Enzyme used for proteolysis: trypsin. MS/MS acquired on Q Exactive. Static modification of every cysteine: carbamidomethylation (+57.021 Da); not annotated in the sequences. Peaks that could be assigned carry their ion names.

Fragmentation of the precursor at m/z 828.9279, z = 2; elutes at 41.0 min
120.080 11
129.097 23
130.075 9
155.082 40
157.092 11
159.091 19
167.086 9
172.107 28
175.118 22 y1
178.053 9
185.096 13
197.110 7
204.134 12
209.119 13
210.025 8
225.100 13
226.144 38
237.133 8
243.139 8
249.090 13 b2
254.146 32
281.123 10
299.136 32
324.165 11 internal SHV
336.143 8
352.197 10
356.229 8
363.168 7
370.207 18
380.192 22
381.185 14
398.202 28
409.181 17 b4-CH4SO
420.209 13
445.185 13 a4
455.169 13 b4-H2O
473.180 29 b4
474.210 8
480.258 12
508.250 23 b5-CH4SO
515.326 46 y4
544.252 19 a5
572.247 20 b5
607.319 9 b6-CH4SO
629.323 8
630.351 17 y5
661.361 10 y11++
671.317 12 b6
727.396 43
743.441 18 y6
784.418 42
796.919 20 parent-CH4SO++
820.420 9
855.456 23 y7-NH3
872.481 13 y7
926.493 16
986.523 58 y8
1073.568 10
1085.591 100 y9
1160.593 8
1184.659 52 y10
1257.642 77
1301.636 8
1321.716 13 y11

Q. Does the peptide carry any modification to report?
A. Yes. To be listed: oxidation on M1.

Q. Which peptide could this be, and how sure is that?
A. M[+15.9949]TSHVVNEIDNILR
Probability: 99%
Competing matches: -

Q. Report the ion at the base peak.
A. m/z 1085.591 is y9: the last 9 residues (VNEIDNILR), charge 1+.